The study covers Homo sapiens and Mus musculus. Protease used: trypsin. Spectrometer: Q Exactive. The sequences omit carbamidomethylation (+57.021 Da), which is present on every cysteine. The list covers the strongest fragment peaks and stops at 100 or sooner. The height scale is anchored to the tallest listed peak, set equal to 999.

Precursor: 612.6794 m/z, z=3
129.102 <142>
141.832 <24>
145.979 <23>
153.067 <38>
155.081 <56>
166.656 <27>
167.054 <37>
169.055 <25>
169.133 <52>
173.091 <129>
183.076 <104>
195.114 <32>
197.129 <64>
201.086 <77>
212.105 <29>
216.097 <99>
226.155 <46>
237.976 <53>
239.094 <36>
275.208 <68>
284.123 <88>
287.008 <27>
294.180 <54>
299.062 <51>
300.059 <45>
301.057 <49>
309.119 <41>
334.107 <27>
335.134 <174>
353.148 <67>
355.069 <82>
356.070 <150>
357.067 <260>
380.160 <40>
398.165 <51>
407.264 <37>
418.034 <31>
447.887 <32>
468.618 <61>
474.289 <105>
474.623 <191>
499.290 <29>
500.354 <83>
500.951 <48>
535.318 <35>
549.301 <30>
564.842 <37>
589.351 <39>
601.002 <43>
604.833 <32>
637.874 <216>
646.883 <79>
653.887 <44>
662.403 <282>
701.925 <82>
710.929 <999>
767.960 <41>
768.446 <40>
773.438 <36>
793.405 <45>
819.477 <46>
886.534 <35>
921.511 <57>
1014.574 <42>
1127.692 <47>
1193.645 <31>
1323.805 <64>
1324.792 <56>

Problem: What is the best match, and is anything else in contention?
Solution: EATNPPVIQEEKPKKK, 0.99

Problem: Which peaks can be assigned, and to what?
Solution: y1-H2O 129.10; internal PV-CO 169.13; a2 173.09; b2-H2O 183.08; internal PP 195.11; internal PV 197.13; b2 201.09; internal TN 216.10; internal KP 226.16; y2 275.21; b3-H2O 284.12; internal PPV 294.18; b4-H2O 398.17; internal PPVI 407.26; y8-NH3^2 499.29; y4 500.35; y11-NH3^2 653.89; y11^2 662.40; y12-H2O^2 701.93; y12^2 710.93; y13^2 767.96; y7 886.53; y9 1127.69; y11 1323.81